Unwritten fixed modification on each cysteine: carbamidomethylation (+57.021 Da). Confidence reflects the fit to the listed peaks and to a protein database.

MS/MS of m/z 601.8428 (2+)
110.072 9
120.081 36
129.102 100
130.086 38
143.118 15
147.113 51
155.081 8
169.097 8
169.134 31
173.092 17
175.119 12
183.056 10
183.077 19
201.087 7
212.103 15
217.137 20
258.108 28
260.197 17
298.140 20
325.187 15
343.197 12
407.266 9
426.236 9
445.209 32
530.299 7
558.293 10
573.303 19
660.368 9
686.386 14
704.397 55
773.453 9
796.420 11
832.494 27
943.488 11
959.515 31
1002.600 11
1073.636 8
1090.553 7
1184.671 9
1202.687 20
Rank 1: EAGIKPAEFIK, probability 99%
Molecular formula: C56H91N13O16; Calculated mass: 1201.6707 Da; Mass error: +0.3 ppm; Bonds covered: 8 of 10; Order taken from the database: P6-E8
Ions assigned: 129.102 -> y1-H2O, 704.397 -> y6, 147.113 -> y1, 130.086 -> y1-NH3, 120.081 -> immonium F, 445.209 -> internal PAEF, 258.108 -> b3, 832.494 -> y7, 298.140 -> internal PAE, 183.077 -> b2-H2O, 173.092 -> a2, 260.197 -> y2, 325.187 -> b7-H2O++, 686.386 -> y6-H2O, 1002.600 -> y9, 943.488 -> b9, 796.420 -> b8, 558.293 -> internal PAEFI, 426.236 -> internal KPAE, 407.266 -> y3, 1073.636 -> y10, 169.097 -> internal PA, 201.087 -> b2

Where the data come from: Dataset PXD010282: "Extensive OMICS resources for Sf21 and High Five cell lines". Organisms in this study: Spodoptera frugiperda and Trichoplusia ni. Sample details: strain: Sf21; material: cells; extract: tryptic peptides, high pH reversed-phase prefractionated; method: MaxQuant Andromeda peak list, HCD FTMS. Digested with trypsin. Multiply charged fragments may be listed at their singly charged m/z, since the data were charge-deconvoluted.